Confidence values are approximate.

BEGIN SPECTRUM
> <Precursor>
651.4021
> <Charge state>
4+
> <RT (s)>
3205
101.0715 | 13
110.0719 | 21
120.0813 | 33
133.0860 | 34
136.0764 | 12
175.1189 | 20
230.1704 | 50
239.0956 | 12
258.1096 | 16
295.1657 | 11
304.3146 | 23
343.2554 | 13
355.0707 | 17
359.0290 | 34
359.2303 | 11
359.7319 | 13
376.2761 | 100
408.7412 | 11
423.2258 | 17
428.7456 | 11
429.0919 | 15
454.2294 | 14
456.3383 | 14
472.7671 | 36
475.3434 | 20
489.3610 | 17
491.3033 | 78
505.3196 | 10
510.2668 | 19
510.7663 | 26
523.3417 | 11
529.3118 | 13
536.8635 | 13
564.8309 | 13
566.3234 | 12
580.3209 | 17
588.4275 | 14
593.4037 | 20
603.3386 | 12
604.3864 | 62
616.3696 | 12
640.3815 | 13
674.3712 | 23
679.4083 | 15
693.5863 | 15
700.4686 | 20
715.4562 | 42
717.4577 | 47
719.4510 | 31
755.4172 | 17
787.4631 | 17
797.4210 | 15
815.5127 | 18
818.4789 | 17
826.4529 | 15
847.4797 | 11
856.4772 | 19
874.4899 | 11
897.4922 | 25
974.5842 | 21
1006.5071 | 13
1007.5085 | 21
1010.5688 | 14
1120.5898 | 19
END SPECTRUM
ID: (+229.16)-EIMALSVTETLIK(+229.16)PLEK(+229.16) (very high, 99%)
Molecular formula: C110[13C]12H211N22[15N]3O33S
Matched intensity: 26%
Bonds covered: 11 of 16
Organism: Rattus norvegicus
Order not shown by the fragments: E1-M3, T8-E9, T10-L11, P14-L15
Assigned peaks:
mz,ion
376.2761,y1
230.1704,intact tag
715.4562,y4
674.3712,b4
700.4686,y8 2+
593.4037,y6 2+
856.4772,b6-H2O
815.5127,y10 2+
787.4631,b5
536.8635,y5 2+
603.3386,b3
874.4899,b6
505.3196,y2
Probable co-eluting peptide: (+229.16)-AQHLHQLAADTYK(+229.16) (3+, m/z 652.04): b3 566.3234, b4 679.4083, y4 755.4172, y5 826.4529, y6 897.4922, y7 1010.5688

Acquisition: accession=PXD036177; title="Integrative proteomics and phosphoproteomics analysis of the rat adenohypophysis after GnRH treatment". Sample from Rattus norvegicus. Sample conditions: material: adenohypophysis; multiplexed conditions: negative control and GnRH (gonadorelin) treated. Enzymatic digestion was performed using trypsin. The measurements used Q Exactive HF as the mass spectrometer and HCD for fragmentation.